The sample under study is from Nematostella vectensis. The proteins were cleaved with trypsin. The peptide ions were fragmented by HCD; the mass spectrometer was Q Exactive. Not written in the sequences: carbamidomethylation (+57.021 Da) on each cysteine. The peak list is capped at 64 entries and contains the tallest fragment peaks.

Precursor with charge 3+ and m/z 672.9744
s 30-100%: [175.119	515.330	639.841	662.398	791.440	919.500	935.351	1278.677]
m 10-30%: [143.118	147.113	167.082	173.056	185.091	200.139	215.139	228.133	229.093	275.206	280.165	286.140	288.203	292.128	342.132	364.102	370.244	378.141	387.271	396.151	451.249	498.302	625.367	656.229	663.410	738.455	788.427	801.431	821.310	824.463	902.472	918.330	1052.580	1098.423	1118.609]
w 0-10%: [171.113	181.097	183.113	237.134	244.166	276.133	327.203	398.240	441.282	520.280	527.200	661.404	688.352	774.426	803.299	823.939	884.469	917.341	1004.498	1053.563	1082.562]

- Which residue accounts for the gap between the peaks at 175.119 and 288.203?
  gap=113.084; residue=leucine or isoleucine (L/I); residue mass=113.084

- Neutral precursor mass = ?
  With 1.00728 as the proton mass, (m/z − 1.00728) × 3 = 2015.901 Da.

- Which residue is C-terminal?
  Arginine, symbol R.

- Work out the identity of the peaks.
  175.119 y1 | 200.139 int QV-CO | 228.133 int QV | 276.133 int FQ | 288.203 y2 | 292.128 int YQ | 370.244 y3-NH3 | 378.141 b3-H2O | 387.271 y3 | 396.151 b3 | 451.249 y7-H2O²⁺ | 498.302 y4-NH3 | 515.330 y4 | 656.229 b5-H2O | 662.398 y5 | 791.440 y6 | 803.299 b6-H2O | 821.310 b6 | 902.472 y7-NH3 | 917.341 b7-H2O | 918.330 b7-NH3 | 919.500 y7 | 935.351 b7 | 1082.562 y8 | 1098.423 b8

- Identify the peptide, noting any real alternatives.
  1. EEHYDFNYQEFQVLR (0.99)

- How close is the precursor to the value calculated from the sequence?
  The m/z calculates to 672.9744, so the error is 0.0 ppm.

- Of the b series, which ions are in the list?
  b3, b6, b7 and b8.

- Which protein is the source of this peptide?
  DOMON domain-containing protein (NEMVEDRAFT_v1g93717, A7RU62), residues 390 to 404.